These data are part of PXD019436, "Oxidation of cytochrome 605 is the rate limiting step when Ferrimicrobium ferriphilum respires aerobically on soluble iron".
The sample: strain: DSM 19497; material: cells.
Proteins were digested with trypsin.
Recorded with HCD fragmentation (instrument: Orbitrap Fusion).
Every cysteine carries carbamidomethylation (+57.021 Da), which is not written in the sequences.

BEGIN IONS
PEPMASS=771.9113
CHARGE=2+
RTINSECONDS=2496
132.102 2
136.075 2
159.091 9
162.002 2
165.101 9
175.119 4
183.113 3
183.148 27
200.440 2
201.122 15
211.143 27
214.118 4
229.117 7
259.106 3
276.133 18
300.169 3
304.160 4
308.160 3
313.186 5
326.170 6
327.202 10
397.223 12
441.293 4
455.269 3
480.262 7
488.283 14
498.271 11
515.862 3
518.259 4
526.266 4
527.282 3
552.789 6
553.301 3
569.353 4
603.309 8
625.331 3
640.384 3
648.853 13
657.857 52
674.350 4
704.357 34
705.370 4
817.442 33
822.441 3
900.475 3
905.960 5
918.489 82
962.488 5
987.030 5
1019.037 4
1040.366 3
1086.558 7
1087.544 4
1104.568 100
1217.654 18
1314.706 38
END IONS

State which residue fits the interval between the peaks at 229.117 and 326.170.
With a residue mass of 97.053, proline (P) matches the gap of 97.053.

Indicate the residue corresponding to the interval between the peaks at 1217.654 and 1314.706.
With a residue mass of 97.053, proline (P) matches the gap of 97.052.

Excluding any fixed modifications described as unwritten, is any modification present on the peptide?
No, none.

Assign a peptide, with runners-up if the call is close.
1. EVPLWTLTDAIER (0.99)

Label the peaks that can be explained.
159.091 imm. W
175.119 y1
183.148 internal-PL-CO
201.122 a2
211.143 internal-PL
229.117 b2
300.169 internal-LW
304.160 y2
308.160 b3-H2O
326.170 b3
397.223 internal-PLW
488.283 y4
498.271 internal-PLWT
552.789 y9++
603.309 y5
625.331 b5
648.853 y11-H2O++
657.857 y11++
704.357 y6
817.442 y7
900.475 y8-H2O
918.489 y8
1086.558 y9-H2O
1087.544 y9-NH3
1104.568 y9
1217.654 y10
1314.706 y11

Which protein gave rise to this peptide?
DNA-directed DNA polymerase (FEAC_14310, A0A0D8FV29), residues 190 to 202.

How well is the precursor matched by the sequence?
theoretical_mz=771.9118; error=-0.6 ppm.

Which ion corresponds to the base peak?
The signal at m/z 1104.568 is annotated y9: the last 9 residues (WTLTDAIER), charge 1+.

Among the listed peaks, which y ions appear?
y1, y2, y4, y5, y6, y7, y8, y9, y10 and y11.